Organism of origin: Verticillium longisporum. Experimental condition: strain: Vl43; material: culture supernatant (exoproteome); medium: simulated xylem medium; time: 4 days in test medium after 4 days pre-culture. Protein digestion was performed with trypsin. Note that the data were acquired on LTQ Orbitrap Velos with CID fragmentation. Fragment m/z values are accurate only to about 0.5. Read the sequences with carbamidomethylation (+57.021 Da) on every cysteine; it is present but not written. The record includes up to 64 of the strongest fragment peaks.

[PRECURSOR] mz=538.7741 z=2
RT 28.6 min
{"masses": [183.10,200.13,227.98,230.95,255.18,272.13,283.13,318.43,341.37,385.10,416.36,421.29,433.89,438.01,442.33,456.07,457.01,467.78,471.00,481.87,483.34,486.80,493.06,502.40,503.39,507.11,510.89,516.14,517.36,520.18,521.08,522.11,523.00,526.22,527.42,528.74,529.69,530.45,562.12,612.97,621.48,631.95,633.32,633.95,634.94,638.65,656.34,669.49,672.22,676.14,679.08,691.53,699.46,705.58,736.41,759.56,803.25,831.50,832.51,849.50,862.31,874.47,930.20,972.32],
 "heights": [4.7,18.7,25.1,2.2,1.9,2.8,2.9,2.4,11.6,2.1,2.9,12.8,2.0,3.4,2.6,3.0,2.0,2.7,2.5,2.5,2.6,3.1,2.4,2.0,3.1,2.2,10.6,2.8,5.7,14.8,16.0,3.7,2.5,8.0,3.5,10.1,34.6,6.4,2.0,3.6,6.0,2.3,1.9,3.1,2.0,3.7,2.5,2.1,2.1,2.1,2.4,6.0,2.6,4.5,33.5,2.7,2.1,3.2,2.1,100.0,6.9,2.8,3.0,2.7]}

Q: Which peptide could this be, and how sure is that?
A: NIIDTVNCK
Reliability: 0.99
Alternatives: nothing close

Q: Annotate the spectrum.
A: y(3) at 421.29, y(4) at 520.18, y(5) at 621.48, y(6) at 736.41, y(7) at 849.50, b(2) at 227.98, b(3) at 341.37, b(6) at 656.34, y(4)-NH3 at 503.39, y(7)-H2O at 831.50, a(2) at 200.13, prec-H2O++ at 529.69

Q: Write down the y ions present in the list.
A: y3, y4, y5, y6 and y7.

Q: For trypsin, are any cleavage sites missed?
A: There are none.

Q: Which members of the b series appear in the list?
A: b2, b3 and b6.

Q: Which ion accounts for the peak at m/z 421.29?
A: m/z 421.29 corresponds to y(3), i.e. the last 3 residues (NCK), charge 1+.